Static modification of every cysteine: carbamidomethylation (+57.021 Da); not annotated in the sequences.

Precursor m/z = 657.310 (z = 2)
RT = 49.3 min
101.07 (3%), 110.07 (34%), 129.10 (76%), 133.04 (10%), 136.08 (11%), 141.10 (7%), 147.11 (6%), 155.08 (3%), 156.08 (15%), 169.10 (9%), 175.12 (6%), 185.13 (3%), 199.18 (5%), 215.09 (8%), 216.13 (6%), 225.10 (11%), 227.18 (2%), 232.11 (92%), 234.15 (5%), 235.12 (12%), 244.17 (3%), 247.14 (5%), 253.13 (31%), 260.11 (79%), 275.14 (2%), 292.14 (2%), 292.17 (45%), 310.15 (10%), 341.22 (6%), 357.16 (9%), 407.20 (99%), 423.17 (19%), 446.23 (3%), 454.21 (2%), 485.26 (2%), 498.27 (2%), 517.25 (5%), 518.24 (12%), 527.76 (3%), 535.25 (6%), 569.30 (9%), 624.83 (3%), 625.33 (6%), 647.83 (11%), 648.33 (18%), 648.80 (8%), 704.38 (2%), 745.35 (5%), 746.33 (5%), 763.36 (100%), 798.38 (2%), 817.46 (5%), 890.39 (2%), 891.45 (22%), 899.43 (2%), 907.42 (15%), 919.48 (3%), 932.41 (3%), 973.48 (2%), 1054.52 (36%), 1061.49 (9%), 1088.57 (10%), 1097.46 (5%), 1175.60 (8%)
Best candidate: CVYKPMQPGPH [0.99]
PTMs: only the fixed ones
Molecular formula: C58H88N16O15S2
Calculated mass: 1312.6056 Da
Bond coverage: 7 of 10
Marked peaks: 101.07 Q immonium; 110.07 H immonium; 133.04 a1; 136.08 Y immonium; 155.08 int. PG; 156.08 y1; 232.11 a2; 235.12 y2-H2O; 253.13 y2; 260.11 b2; 292.17 int. YK; 310.15 y3; 357.16 int. PMQ; 407.20 y4; 423.17 b3; 446.23 y8++; 454.21 b7++; 485.26 int. KPMQ; 518.24 y5-NH3; 527.76 y9++; 648.80 p-NH3++; 746.33 y7-NH3; 763.36 y7; 890.39 b7-NH3; 891.45 y8; 907.42 b7; 1054.52 y9; 1061.49 b9

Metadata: Sample organism: Homo sapiens. Fragmentation used: HCD.